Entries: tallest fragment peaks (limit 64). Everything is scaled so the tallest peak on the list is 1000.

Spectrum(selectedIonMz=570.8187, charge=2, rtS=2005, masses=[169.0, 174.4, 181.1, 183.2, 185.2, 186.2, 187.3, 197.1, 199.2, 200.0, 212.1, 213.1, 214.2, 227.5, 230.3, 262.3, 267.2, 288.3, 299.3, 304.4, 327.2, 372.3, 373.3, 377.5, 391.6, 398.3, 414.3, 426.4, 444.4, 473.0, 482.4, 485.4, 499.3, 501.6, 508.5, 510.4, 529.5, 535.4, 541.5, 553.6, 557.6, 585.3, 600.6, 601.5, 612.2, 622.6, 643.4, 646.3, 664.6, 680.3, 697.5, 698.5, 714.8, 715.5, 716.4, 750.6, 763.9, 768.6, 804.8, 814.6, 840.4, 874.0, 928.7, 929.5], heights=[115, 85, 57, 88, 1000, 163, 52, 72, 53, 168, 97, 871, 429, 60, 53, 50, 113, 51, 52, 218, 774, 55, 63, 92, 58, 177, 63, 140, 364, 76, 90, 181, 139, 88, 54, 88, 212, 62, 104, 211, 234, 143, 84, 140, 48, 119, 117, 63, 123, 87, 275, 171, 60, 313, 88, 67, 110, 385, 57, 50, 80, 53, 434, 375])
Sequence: LVNVDAPGIDK (98%)
Cleavages seen: 6 of 10
Protein's organism: Mus musculus
Neutral mass: 1139.623 Da
Peaks accounted for: 185.2 = a(2), 213.1 = b(2), 327.2 = b(3), 928.7 = y(9), 715.5 = y(7), 697.5 = y(7)-H2O, 529.5 = y(5), 398.3 = a(4), 426.4 = b(4), 541.5 = b(5), 716.4 = y(7)+i, 600.6 = y(6), 414.3 = y(4)-H2O, 299.3 = a(3), 814.6 = y(8), 262.3 = y(2)

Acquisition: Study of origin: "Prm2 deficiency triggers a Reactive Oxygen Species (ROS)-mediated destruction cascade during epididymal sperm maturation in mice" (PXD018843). This sample is of Mus musculus origin. Digestion was done with trypsin. Data were collected with CID fragmentation on LTQ Orbitrap Elite. MS2 resolution: low (0.5 m/z tolerance).